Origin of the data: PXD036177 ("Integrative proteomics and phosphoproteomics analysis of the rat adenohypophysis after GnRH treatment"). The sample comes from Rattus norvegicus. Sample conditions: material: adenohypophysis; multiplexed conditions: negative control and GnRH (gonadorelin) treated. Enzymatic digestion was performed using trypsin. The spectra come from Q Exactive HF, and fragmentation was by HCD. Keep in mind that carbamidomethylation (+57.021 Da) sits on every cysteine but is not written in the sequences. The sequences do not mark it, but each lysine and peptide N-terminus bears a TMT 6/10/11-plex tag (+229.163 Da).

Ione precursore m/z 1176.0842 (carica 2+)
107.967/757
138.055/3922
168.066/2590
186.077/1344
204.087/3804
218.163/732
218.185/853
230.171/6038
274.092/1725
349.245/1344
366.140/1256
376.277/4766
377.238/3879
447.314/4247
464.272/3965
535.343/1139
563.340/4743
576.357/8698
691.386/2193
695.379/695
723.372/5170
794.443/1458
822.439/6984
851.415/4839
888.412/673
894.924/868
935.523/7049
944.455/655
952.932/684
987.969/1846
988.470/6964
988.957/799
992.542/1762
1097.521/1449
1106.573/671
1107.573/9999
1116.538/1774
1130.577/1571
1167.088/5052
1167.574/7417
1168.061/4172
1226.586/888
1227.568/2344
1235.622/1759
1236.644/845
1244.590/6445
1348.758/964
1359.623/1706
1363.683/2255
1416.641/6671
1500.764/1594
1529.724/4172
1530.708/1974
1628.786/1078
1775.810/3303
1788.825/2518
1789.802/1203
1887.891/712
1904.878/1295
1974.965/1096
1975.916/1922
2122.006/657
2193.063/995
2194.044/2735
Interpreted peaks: 376.277 [y1]; 447.314 [y2]; 576.357 [y3]; 691.386 [y4]; 851.415 [y5]; 988.470 [y6]; 1116.538 [y7]; 1244.590 [y8]; 1359.623 [y9]; 1416.641 [y10]; 1529.724 [y11]; 1628.786 [y12]; 1788.825 [y13]; 894.924 [y13 2+]; 1887.891 [y14]; 944.455 [y14 2+]; 987.969 [y15 2+]; 377.238 [b1]; 464.272 [b2]; 563.340 [b3]; 723.372 [b4]; 822.439 [b5]; 935.523 [b6]; 992.542 [b7]; 1107.573 [b8]; 1235.622 [b9]; 1363.683 [b10]; 1500.764 [b11]; 1775.810 [b13]; 888.412 [b13 2+]; 1904.878 [b14]; 952.932 [b14 2+]; 1975.916 [b15]; 1226.586 [y8-H2O]; 1227.568 [y8-NH3]; 349.245 [a1]; 535.343 [a3]; 695.379 [a4]; 794.443 [a5]; 1167.088 [prec-H2O 2+]; 1167.574 [prec-NH3 2+]; 230.171 [intact tag]
Proposed peptide: FSVCVLGDQQHCDEAK
Match confidence: 0.99
Mods: only the fixed ones
Chemical formula: C94[13C]8H161N25[15N]2O32S2
Calculated mass: 2350.1451 Da
Mass error: +3.7 ppm
Share of listed intensity explained: 80%
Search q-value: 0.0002
Neutral mass: 2350.154 Da